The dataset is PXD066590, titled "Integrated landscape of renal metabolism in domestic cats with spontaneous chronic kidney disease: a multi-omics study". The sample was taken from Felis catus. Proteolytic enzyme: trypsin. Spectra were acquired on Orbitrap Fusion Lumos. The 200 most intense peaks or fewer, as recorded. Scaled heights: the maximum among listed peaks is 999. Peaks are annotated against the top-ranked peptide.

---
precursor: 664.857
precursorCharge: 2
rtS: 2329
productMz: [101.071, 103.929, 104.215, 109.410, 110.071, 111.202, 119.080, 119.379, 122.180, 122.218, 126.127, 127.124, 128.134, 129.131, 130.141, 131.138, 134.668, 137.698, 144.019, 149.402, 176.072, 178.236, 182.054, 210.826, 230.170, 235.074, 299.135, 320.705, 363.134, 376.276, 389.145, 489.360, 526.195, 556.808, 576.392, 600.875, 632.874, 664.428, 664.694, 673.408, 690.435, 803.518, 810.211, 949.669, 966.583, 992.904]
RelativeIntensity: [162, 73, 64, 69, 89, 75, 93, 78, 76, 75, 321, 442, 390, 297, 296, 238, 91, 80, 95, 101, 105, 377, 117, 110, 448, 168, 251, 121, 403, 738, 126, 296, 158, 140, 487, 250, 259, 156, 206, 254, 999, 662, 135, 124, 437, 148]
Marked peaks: [(376.276, "y1 +K(+229.16)"), (489.360, "y2 +L"), (576.392, "y3 +S"), (690.435, "y4 +N"), (803.518, "y5 +L"), (966.583, "y6 +Y"), (235.074, "b2 +M(+15.99)S"), (363.134, "b3 +Q"), (526.195, "b4 +Y"), (673.408, "y4-NH3"), (299.135, "b3-CH4SO"), (101.071, "Imm-Q"), (230.170, "whole tag"), (126.127, "reporter ion"), (127.124, "reporter ion"), (128.134, "reporter ion"), (129.131, "reporter ion"), (130.141, "reporter ion"), (131.138, "reporter ion")]
Top hit: M(+15.99)SQYLNSLK(+229.16) (prob. 99%)
Modified residues: oxidation on M1 and a TMT 6/10/11-plex tag on K9
Chemical formula: C55[13C]4H98N13[15N]O18S
Monoisotopic mass: 1327.7009 Da
Intensity explained: 68%
Bond coverage: 7 of 8
Precursor neutral mass: 1327.699 Da
Order taken from the database: M1-S2